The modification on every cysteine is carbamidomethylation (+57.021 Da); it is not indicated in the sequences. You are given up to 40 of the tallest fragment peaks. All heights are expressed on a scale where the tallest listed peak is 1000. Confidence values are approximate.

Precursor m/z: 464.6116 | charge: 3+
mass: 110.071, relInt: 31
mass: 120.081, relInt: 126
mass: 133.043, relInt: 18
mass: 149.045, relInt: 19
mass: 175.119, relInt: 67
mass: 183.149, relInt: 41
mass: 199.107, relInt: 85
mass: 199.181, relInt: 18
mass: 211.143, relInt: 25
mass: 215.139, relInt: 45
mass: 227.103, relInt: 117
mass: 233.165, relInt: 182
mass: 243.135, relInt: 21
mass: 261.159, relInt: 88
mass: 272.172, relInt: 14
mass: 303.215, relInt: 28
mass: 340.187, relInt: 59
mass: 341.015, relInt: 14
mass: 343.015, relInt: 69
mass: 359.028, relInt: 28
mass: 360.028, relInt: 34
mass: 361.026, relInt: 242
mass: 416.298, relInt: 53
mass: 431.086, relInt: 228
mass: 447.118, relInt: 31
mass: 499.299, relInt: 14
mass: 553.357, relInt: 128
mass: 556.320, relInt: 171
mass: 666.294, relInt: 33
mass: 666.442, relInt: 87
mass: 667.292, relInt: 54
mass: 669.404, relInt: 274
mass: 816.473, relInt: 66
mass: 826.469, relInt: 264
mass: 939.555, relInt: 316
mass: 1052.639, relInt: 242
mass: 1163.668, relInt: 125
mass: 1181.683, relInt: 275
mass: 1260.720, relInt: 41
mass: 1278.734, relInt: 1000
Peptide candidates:
- LPEILCIHLKR (99%)
Modifications: only the fixed ones
Calculated monoisotopic mass: 1390.8119 Da
Share of listed intensity explained: 64%
Protein match: Ubiquitin carboxyl-terminal hydrolase 20 (USP20, Q9Y2K6)
Location: 578-588
Observed mass: 1390.813 Da
Assignments:
m/z 110.071: imm. H
m/z 133.043: imm. C(cam)
m/z 175.119: y1
m/z 183.149: a2
m/z 199.107: internal PE-CO
m/z 211.143: b2
m/z 215.139: internal EI-CO
m/z 227.103: internal PE
m/z 243.135: internal EI
m/z 303.215: y2
m/z 340.187: b3
m/z 416.298: y3
m/z 553.357: y4
m/z 666.442: y5
m/z 826.469: y6
m/z 939.555: y7
m/z 1052.639: y8
m/z 1163.668: y9-H2O
m/z 1181.683: y9
m/z 1260.720: y10-H2O
m/z 1278.734: y10

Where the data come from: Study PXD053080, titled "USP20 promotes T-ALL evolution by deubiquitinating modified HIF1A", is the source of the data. Material from Homo sapiens was analysed. Conditions of this sample: material: cell lysate immunoprecipitate; genotype: USP20-Flag overexpression; treatment: anti-Flag (USP20-Flag) pull-down. Protease used: trypsin. The data come from Orbitrap Exploris 480. Fragment peaks have been charge-reduced to 1+ wherever their charge could be determined.